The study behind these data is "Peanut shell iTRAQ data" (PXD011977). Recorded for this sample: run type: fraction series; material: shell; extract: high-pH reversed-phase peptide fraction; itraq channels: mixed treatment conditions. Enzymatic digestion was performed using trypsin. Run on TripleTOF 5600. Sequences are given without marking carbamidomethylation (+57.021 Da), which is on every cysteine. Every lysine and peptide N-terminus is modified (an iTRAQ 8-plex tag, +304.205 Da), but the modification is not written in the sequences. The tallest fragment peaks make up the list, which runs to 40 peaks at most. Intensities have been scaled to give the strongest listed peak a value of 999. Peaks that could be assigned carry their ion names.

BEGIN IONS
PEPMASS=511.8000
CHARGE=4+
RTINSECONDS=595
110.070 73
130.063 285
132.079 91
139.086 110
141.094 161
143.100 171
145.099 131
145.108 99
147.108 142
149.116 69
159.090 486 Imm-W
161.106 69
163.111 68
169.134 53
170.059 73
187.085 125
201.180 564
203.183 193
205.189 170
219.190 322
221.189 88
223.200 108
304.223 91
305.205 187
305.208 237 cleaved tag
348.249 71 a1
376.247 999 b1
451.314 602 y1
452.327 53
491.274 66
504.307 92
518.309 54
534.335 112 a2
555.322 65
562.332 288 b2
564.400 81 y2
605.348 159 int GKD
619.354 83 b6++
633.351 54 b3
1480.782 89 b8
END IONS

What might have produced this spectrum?
AWAGKDENIK
Confidence: firm

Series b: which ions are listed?
b1, b2, b3, b6 and b8.